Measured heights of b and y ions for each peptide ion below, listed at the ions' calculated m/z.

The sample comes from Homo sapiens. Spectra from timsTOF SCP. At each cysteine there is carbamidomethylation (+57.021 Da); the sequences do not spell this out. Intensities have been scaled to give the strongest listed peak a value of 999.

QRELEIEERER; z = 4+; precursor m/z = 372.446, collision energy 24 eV
285.167 : 629 <b2>
295.156 : 659 <y4^2>
359.678 : 999 <y5^2>
414.210 : 619 <b3>
416.220 : 869 <y6^2>
480.741 : 549 <y7^2>
527.294 : 609 <b4>
589.305 : 470 <y4>
656.336 : 100 <b5>

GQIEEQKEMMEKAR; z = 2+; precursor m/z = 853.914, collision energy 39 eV
374.251 : 152 <y3>
503.294 : 999 <y4>
557.257 : 474 <b5>
634.334 : 491 <y5>
765.375 : 779 <y6>
813.410 : 576 <b7>
894.417 : 322 <y7>
942.453 : 830 <b8>
1022.512 : 593 <y8>
1150.571 : 880 <y9>

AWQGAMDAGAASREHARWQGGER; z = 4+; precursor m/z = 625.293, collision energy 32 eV
258.124 : 616 <b2>
361.183 : 999 <y3>
386.182 : 732 <b3>
443.204 : 488 <b4>
480.244 : 639 <y8^2>
548.773 : 999 <y9^2>
613.295 : 383 <y10^2>
869.928 : 825 <y16^2>
888.443 : 453 <y7>

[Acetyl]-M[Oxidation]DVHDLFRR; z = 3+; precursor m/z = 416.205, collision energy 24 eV
296.190 : 873 <y4^2>
331.220 : 702 <y2>
353.703 : 909 <y5^2>
422.233 : 603 <y6^2>
471.767 : 801 <y7^2>
478.288 : 441 <y3>
529.281 : 999 <y8^2>
591.373 : 396 <y4>
706.399 : 450 <y5>